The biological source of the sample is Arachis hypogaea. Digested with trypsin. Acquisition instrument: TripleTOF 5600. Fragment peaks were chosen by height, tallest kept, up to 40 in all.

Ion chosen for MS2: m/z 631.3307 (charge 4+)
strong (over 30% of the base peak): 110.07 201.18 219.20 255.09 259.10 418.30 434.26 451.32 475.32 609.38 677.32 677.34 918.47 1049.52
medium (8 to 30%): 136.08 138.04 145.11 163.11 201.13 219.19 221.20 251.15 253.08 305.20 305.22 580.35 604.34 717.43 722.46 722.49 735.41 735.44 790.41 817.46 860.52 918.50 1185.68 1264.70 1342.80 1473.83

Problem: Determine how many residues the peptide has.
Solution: 17 amino acid residues.

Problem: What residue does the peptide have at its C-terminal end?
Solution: Residue: lysine (K).

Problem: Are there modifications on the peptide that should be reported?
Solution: Yes. The peptide carries the following: an iTRAQ 8-plex tag on the N-terminus and an iTRAQ 8-plex tag on K17.

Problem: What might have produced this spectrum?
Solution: (itraq8)-EQDIQMMLAAEVHLGTK(itraq8), 0.99

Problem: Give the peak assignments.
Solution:
110.07: immonium H
251.15: int(HL)
305.20: y3(2+)
434.26: b1
451.32: y1
609.38: y3
677.34: b3
722.46: y4
918.47: b5
1049.52: b6
1342.80: y10
1473.83: y11